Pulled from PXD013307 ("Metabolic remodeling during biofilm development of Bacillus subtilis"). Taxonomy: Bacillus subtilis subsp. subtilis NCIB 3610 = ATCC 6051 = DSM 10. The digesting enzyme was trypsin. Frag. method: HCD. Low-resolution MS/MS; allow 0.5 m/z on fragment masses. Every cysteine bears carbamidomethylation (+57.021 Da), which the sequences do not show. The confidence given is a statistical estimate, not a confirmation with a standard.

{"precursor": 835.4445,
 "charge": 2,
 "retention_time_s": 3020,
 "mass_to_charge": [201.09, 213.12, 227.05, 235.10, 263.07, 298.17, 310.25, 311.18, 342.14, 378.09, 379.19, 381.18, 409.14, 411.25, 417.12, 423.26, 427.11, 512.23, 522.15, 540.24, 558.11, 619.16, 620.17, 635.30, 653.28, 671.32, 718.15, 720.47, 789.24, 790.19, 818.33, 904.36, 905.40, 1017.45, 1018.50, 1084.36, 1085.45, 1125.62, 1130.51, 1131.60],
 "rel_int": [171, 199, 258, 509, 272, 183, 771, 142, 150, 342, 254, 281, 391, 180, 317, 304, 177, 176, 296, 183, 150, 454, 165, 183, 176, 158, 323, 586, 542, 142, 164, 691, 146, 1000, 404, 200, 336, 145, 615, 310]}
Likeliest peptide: ETPVLILDAVSDQNR, 0.50 / ETPVLLLDAVSDQNR, 0.50
Leucine and isoleucine cannot be told apart here.
Annotation, taking the likeliest candidate: 213.12: b2-H2O | 409.14: b4-H2O | 417.12: y3 | 427.11: b4 | 512.23: a5 | 522.15: b5-H2O | 540.24: b5 | 619.16: y5 | 620.17: y5+i | 635.30: b6-H2O | 653.28: b6 | 718.15: y6 | 720.47: y13²⁺ | 789.24: y7 | 790.19: y7+i | 904.36: y8 | 905.40: y8+i | 1017.45: y9 | 1018.50: y9+i | 1130.51: y10 | 1131.60: y10+i